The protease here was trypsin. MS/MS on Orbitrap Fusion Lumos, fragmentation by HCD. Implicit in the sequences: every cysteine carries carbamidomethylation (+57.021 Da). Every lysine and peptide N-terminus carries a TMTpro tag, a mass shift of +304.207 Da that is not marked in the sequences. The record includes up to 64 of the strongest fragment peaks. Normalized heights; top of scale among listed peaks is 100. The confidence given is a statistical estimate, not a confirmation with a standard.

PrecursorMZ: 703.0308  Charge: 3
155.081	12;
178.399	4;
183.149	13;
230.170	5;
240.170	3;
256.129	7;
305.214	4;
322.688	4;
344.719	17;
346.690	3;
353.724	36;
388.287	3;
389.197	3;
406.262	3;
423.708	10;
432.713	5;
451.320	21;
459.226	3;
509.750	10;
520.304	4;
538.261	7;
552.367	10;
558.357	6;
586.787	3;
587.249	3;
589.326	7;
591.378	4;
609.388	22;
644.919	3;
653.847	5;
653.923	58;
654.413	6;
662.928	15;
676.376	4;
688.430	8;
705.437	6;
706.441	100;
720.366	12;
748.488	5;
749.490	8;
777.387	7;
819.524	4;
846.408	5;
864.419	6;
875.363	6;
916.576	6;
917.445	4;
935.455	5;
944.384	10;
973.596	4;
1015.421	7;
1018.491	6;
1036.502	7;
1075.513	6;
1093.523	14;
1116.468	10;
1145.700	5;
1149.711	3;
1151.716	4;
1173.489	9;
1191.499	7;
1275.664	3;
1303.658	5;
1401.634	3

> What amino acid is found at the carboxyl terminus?
K (lysine).

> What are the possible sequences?
TNS(ph)MGSATGPLPGTK, almost certain

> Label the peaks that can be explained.
| m/z | ion |
|---|---|
| 155.081 | internal GP |
| 256.129 | internal TGP |
| 305.214 | cleaved tag |
| 344.719 | y4-H2O²⁺ |
| 353.724 | y4²⁺ |
| 406.262 | b1 |
| 451.320 | y1 |
| 520.304 | b2 |
| 552.367 | y2 |
| 589.326 | b3-H3PO4 |
| 591.378 | y3-H2O |
| 609.388 | y3 |
| 688.430 | y4-H2O |
| 706.441 | y4 |
| 720.366 | b4-H3PO4 |
| 777.387 | b5-H3PO4 |
| 819.524 | y5 |
| 864.419 | b6-H3PO4 |
| 875.363 | b5 |
| 916.576 | y6 |
| 935.455 | b7-H3PO4 |
| 944.384 | b6-H2O |
| 973.596 | y7 |
| 1015.421 | b7-H2O |
| 1036.502 | b8-H3PO4 |
| 1093.523 | b9-H3PO4 |
| 1116.468 | b8-H2O |
| 1173.489 | b9-H2O |
| 1191.499 | b9 |
| 1303.658 | b11-H3PO4 |
| 1401.634 | b11 |

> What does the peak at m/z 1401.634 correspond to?
m/z: 1401.634 | Ion: b11 | Description: the first 11 residues (TNSMGSATGPL), charge 1+

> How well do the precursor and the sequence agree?
The m/z should be 703.0299 in theory, so the error is +1.3 ppm.

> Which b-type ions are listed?
b1, b2, b5, b9 and b11.

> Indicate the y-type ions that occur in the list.
y1, y2, y3, y4, y5, y6 and y7.